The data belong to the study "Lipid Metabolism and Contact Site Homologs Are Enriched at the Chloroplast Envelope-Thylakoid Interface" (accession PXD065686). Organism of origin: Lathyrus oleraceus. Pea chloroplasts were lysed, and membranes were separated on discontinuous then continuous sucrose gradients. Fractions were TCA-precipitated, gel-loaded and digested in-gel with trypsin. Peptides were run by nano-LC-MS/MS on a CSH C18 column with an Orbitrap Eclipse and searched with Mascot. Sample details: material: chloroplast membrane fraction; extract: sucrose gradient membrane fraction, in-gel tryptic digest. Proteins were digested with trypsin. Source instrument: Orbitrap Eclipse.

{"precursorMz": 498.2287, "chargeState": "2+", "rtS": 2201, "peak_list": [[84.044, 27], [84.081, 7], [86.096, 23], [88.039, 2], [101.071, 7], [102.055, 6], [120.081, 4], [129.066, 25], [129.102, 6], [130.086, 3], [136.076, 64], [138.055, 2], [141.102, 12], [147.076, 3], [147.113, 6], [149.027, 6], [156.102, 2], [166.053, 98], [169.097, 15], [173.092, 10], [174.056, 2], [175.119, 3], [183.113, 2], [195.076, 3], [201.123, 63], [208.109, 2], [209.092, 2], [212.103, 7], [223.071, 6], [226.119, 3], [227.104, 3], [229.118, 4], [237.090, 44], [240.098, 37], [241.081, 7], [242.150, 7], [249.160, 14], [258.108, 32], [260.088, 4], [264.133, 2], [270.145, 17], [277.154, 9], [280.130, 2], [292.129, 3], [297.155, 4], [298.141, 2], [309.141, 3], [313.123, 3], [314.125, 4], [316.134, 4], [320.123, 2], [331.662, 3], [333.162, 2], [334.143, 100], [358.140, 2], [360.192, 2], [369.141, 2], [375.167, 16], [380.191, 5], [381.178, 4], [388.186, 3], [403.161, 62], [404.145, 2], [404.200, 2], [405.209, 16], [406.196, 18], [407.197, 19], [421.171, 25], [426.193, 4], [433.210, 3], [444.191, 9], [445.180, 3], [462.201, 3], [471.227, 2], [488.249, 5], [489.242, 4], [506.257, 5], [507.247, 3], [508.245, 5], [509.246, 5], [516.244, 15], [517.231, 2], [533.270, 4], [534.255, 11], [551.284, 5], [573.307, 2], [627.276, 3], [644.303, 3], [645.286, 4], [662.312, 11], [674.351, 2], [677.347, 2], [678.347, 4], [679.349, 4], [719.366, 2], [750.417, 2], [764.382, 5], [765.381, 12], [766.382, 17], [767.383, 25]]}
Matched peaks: 166.053 y(1) +M[+15.9949], 237.090 y(2) +A, 334.143 y(3) +P, 462.201 y(4) +Q, 258.108 b(2) +EQ, 421.171 b(3) +Y, 534.255 b(4) +L, 662.312 b(5) +Q, 173.092 y(2)-CH4SO, 270.145 y(3)-CH4SO, 316.134 y(3)-H2O, 444.191 y(4)-H2O, 674.351 y(6)-CH4SO, 240.098 b(2)-H2O, 241.081 b(2)-NH3, 403.161 b(3)-H2O, 404.145 b(3)-NH3, 516.244 b(4)-H2O, 517.231 b(4)-NH3, 644.303 b(5)-H2O, 645.286 b(5)-NH3, 102.055 a(1), 506.257 a(4), 141.102 int PA-CO, 169.097 int PA, 226.119 int QP, 242.150 int LQ, 249.160 int YL-CO, 264.133 int QY-CO, 277.154 int YL, 292.129 int QY, 297.155 int QPA, 533.270 int QYLQ, 84.044 imm(E-H2O), 86.096 imm(L/I), 101.071 imm(Q), 136.076 imm(Y)
Best candidate: EQYLQPAM[+15.9949]
How sure: near certain, 99%
Modifications: oxidation on M8 | Chemical formula: C43H66N10O15S | Calculated monoisotopic mass: 994.4430 Da | Explained intensity: 64% | Bond coverage: 6 of 7 | Protein match: AB hydrolase-1 domain-containing protein (KIW84_052192, A0A9D4WPN5) | Position in protein: 455-462 | Residues the ladder does not order: E1-Q2